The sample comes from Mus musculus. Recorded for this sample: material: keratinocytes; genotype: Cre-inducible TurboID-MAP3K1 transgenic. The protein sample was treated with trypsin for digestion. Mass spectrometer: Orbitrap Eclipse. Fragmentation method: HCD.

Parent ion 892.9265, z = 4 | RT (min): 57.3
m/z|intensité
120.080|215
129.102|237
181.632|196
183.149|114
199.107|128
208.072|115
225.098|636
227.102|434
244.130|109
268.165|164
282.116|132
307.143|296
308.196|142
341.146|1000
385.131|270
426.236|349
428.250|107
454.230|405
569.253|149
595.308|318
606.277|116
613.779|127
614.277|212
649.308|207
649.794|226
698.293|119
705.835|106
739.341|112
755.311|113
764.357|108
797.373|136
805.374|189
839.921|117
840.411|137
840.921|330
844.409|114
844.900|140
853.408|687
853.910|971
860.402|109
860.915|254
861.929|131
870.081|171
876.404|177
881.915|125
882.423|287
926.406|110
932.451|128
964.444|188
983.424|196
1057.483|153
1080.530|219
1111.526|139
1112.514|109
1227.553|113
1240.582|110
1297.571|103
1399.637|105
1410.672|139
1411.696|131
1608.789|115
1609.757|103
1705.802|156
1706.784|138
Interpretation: SHC[Carbamidomethyl]IAEVEKD[Carbamidomethyl]AIPENLPPLTADFAEDKDVC[Carbamidomethyl]K
Reliability: speculative, 35%
Not ruled out: SHC[Carbamidomethyl]IAEVE[Carbamidomethyl]KDAIPENLPPLTADFAEDKDVC[Carbamidomethyl]K, speculative, 20%; SHC[Carbamidomethyl]IAEVEK[Carbamidomethyl]DAIPENLPPLTADFAEDKDVC[Carbamidomethyl]K, speculative, 15%
Observed mass: 3567.677 Da
Marked peaks (top candidate): F immonium at 120.080 | y1-H2O at 129.102 | b2 at 225.098 | y2 at 307.143 | int(LPP) at 308.196 | int(PEN) at 341.146 | b3 at 385.131 | int(D[Carbamidomethyl]AIP) at 454.230 | b5 at 569.253 | int(PPLTAD) at 595.308 | b10++ at 613.779 | b11++ at 649.308 | b6 at 698.293 | b12++ at 705.835 | y6 at 764.357 | b7 at 797.373 | y15-H2O++ at 844.409 | y15-NH3++ at 844.900 | y15++ at 853.408 | y15++ M+1 at 853.910 | b8 at 926.406 | b16++ at 932.451 | y8 at 964.444 | y9 at 1111.526 | b11 at 1297.571 | b12 at 1410.672 | y14 at 1608.789 | y15 at 1705.802